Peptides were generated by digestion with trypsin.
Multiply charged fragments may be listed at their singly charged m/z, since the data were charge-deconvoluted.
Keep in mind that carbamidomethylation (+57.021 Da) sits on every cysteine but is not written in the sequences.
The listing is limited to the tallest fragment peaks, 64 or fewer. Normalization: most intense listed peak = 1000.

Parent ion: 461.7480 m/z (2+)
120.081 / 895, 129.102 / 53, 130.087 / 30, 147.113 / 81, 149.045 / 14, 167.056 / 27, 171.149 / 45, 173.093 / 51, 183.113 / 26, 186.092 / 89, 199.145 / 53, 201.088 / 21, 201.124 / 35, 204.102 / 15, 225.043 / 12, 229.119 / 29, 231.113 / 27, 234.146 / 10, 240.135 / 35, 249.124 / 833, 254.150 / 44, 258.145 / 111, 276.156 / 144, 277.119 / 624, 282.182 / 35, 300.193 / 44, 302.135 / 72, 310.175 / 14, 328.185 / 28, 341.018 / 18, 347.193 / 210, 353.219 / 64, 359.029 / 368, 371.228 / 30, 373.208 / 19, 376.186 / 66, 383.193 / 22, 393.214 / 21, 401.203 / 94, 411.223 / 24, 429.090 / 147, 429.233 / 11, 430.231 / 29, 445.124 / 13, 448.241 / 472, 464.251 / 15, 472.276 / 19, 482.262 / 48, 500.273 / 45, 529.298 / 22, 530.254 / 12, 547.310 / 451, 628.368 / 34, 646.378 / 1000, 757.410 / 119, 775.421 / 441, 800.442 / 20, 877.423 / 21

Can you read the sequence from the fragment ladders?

The precursor, m/z 461.7480 with charge state 2+, has neutral mass 921.481 Da.

For the y series, read from the C-terminus and start from water plus a proton (19.018):
y1 147.113: +128.095 = K
y2 276.156: +129.043 = E
y3 347.193: +71.037 = A
y4 448.241: +101.048 = T
y5 547.310: +99.069 = V
y6 646.378: +99.068 = V
y7 775.421: +129.043 = E
The last y ion falls 147.07 short of MH+, which corresponds to F

b ladder from the N-terminus, baseline proton = 1.007:
b2 277.119: +276.112 = a gap (could be E + F, in either order)
b3 376.186: +99.067 = V

The matching peptide is FEVVTAEK; 921.481 Da is its calculated mass.

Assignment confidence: 0.99
Assignments: 646.378 is y_6; 120.081 is immonium F; 249.124 is a_2; 277.119 is b_2; 448.241 is y_4; 547.310 is y_5; 775.421 is y_7; 347.193 is y_3; 276.156 is y_2; 757.410 is y_7-H2O; 258.145 is y_2-H2O; 401.203 is internal VTAE; 147.113 is y_1; 302.135 is internal TAE; 376.186 is b_3; 129.102 is y_1-H2O; 199.145 is internal VV; 173.093 is internal TA; 171.149 is internal VV-CO; 300.193 is internal VVT; 201.124 is internal VT; 282.182 is internal VVT-H2O; 628.368 is y_6-H2O; 130.087 is y_1-NH3; 371.228 is internal VVTA; 229.119 is internal EV; 430.231 is y_4-H2O; 328.185 is internal EVV; 183.113 is internal VT-H2O; 529.298 is y_5-H2O; 201.088 is internal AE; 310.175 is internal EVV-H2O; 429.233 is internal EVVT